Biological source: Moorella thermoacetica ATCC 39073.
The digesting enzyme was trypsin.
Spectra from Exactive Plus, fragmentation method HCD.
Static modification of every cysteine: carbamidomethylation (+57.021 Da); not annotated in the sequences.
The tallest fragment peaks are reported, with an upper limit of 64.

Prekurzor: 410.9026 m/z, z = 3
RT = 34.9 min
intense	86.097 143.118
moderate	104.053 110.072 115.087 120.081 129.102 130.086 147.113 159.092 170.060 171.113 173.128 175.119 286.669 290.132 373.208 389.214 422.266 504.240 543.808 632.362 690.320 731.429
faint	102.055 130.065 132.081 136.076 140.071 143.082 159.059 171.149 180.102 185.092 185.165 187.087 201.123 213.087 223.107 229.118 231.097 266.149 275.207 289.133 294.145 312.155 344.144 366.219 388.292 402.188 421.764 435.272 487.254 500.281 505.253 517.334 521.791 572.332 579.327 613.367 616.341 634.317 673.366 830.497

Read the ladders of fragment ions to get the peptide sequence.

Precursor neutral mass is 1229.686 Da (m/z 410.9026, charge state 3+).

y series, reading in from the C-terminus, initial value water plus a proton (19.018):
y1 147.113: +128.095 = K
y2 275.207: +128.094 = K
y3 388.292: +113.085 = L/I
y4 517.334: +129.042 = E
y5 632.362: +115.028 = D
y6 731.429: +99.067 = V
y7 830.497: +99.068 = V
How far from the last y ion to MH+? 400.20 = an unresolved gap

Putting the steps together: (400.20 Da)VVDELKK. This is not a full sequence. Any L could be I.

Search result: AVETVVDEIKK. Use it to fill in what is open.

400.20 = AVET (calculated 400.196)
Whole peptide: calculated 1229.687 Da, measured 1229.686.

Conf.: very high
Interpreted peaks: {"L/I immonium": 86.10, "E immonium": 102.06, "y1-H2O": 129.10, "y1-NH3": 130.09, "a2": 143.12, "y1": 147.11, "b2": 171.11, "y2": 275.21, "int VDE": 344.14, "y6 2+": 366.22, "y3": 388.29, "y4": 517.33, "y9-H2O 2+": 521.79, "y5": 632.36, "y6": 731.43, "y7": 830.50}